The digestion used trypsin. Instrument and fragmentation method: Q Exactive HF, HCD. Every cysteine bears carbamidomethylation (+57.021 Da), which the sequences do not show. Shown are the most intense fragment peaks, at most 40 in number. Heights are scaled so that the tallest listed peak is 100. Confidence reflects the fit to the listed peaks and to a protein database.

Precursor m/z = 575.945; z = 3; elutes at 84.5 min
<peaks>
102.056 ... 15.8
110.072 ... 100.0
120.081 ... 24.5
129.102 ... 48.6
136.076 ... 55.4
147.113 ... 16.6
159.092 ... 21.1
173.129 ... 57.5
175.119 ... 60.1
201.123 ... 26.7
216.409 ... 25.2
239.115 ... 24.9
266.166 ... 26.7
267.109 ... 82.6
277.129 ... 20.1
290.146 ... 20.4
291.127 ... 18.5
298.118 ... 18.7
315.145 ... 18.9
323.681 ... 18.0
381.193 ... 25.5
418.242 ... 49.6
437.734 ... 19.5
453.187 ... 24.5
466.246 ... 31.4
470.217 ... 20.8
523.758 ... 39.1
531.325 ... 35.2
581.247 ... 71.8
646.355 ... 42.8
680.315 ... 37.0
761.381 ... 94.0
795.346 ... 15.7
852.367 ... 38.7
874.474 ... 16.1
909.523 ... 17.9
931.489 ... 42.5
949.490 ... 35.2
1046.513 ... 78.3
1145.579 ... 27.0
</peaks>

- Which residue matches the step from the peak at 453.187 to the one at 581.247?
  The gap equals 128.060 and corresponds to glutamine (Q), which has a residue mass of 128.059.

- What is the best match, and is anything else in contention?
  HEWQVN[Deamidated]GLDDIKDR, confident, 99%

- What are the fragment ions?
  - 102.056: Imm-E
- 110.072: Imm-H
- 159.092: Imm-W
- 175.119: y1
- 239.115: a2
- 266.166: y4++
- 267.109: b2
- 290.146: y2
- 291.127: b4++
- 315.145: WQ internal
- 323.681: y5++
- 381.193: y6++
- 418.242: y3
- 437.734: y7++
- 453.187: b3
- 466.246: y8++
- 523.758: y9++
- 531.325: y4
- 581.247: b4
- 646.355: y5
- 680.315: b5
- 761.381: y6
- 795.346: b6
- 852.367: b7
- 931.489: y8
- 1046.513: y9
- 1145.579: y10

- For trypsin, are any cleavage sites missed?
  1; cleavage was missed after K12.

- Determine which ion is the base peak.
  The ion Imm-H accounts for m/z 110.072: the immonium ion of histidine.

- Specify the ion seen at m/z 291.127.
  m/z 291.127 = b4++; the first 4 residues (HEWQ), charge 2+.